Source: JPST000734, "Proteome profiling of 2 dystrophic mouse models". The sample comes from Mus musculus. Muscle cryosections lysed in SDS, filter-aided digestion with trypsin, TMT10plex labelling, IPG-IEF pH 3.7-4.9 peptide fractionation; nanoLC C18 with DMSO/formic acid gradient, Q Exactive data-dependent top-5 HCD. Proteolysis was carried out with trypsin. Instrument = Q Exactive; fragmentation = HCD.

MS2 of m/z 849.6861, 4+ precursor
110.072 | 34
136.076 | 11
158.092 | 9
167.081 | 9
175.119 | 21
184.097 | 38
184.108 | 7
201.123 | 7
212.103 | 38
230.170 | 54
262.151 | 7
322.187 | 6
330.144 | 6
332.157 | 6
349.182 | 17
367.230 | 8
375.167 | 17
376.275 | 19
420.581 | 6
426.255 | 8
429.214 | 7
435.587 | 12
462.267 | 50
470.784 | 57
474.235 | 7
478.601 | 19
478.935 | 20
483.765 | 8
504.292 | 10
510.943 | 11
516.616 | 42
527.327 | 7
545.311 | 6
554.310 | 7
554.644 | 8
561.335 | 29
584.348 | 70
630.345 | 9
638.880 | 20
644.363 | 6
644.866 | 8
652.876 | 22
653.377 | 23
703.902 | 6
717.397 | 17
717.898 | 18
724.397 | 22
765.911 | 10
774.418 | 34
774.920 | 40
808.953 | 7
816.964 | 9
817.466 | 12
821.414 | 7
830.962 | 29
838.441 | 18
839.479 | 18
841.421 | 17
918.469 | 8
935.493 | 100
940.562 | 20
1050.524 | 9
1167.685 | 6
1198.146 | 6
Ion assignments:
175.119 → y1
262.151 → y2
349.182 → y3
462.267 → y4
561.335 → y5
724.397 → y6
838.441 → y7
935.493 → y8
1050.524 → y9
367.230 → b1
940.562 → b4
470.784 → b4^2+
527.327 → b5^2+
1167.685 → b6
584.348 → b6^2+
652.876 → b7^2+
435.587 → b7^3+
717.397 → b8^2+
478.601 → b8^3+
774.418 → b9^2+
516.616 → b9^3+
830.962 → b10^2+
554.310 → b10^3+
630.345 → b11^3+
158.092 → y1-17
332.157 → y3-17
821.414 → y7-17
918.469 → y8-17
644.363 → b7-17^2+
765.911 → b9-17^2+
184.108 → int(PN-28)
201.123 → int(LS)
212.103 → int(PN)
375.167 → int(PNY)
474.235 → int(PNYV)
110.072 → imm H
136.076 → imm Y
230.170 → whole tag
478.935 → b8^3+ M+1
554.644 → b10^3+ M+1
644.866 → b7-17^2+ M+1
653.377 → b7^2+ M+1
717.898 → b8^2+ M+1
774.920 → b9^2+ M+1
Proposed peptide: (+229.16)-HK(+229.16)TDLNHENLK(+100.02)GGDDLDPNYVLSSR
Certainty: 80%
Neutral mass: 3394.715 Da